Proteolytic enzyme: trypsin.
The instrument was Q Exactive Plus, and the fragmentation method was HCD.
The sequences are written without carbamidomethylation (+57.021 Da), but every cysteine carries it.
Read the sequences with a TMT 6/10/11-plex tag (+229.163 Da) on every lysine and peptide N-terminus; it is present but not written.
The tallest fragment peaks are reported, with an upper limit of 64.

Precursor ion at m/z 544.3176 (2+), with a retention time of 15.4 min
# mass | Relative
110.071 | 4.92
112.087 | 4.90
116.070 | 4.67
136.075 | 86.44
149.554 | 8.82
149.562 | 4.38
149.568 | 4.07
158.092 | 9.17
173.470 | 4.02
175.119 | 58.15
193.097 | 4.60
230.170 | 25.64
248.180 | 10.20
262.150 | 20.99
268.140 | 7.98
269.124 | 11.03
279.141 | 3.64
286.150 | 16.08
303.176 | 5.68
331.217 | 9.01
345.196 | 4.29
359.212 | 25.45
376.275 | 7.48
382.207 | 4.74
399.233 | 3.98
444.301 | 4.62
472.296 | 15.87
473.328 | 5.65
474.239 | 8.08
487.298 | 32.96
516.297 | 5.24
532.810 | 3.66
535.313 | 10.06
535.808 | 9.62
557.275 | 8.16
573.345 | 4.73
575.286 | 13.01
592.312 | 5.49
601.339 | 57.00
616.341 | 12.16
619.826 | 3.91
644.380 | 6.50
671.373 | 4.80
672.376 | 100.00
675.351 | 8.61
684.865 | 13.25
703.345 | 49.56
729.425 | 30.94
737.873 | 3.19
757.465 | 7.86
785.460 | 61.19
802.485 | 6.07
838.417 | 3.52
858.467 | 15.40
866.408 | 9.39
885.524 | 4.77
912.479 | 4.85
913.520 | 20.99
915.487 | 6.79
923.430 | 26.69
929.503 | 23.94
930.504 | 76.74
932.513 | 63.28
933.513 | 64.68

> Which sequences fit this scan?
EIEALQR
Confidence: highly likely, 85%
Alternative assignments: ELEALQR - less likely, 10%
I/L variants: identical fragment masses.

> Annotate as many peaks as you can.
672.376 is b4 | 785.460 is b5 | 175.119 is y1 | 601.339 is b3 | 487.298 is y4 | 729.425 is y6 | 230.170 is cleaved tag | 359.212 is b1 | 913.520 is b6 | 286.150 is y2-NH3 | 472.296 is b2 | 616.341 is y5 | 535.313 is parent-H2O 2+ | 535.808 is parent-NH3 2+ | 158.092 is y1-NH3 | 331.217 is a1 | 757.465 is a5 | 644.380 is a4 | 303.176 is y2 | 112.087 is R-NH3 immonium | 885.524 is a6 | 573.345 is a3 | 444.301 is a2 | 399.233 is y3-NH3